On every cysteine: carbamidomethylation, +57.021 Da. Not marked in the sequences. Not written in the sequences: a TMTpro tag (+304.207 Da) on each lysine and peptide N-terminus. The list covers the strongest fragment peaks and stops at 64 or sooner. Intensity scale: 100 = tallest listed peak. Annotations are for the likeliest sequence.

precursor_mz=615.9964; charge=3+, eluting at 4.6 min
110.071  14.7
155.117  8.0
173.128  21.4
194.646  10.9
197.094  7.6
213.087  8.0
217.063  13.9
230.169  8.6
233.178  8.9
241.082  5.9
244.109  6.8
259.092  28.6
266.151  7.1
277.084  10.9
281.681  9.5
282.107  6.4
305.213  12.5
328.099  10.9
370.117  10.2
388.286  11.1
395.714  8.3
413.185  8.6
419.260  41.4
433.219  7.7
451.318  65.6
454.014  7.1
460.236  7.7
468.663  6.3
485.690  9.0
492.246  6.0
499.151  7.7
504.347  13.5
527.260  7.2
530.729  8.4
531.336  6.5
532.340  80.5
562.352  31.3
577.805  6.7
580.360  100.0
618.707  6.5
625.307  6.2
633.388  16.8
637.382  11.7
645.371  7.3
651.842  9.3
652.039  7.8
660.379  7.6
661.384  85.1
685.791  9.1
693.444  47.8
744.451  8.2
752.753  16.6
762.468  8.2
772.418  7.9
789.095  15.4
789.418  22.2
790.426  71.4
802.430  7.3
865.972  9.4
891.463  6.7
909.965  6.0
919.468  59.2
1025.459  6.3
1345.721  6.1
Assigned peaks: 451.32 (y1) | 580.36 (y2) | 693.44 (y3) | 419.26 (b1) | 532.34 (b2) | 661.38 (b3) | 790.43 (b4) | 919.47 (b5) | 562.35 (y2-H2O) | 281.68 (y2-H2O(2+)) | 762.47 (y4-H2O) | 772.42 (b4-H2O) | 504.35 (a2) | 633.39 (a3) | 241.08 (int. EE-H2O) | 259.09 (int. EE) | 277.08 (int. EM(+15.99)) | 305.21 (intact tag)
Putative peptide: NLEEEM(+15.99)SLEK
Confidence: 99%
Calculated mass: 1844.9687 Da; Cleavages seen: 8 of 9; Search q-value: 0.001; Species: Homo sapiens

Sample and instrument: Sample source (organism): Homo sapiens. The sample: run type: fraction series; material: spinal cord tissue; extract: high-pH reversed-phase peptide fraction; fraction: 43. Protease for the digest: trypsin. Data were collected with HCD fragmentation on Orbitrap Astral.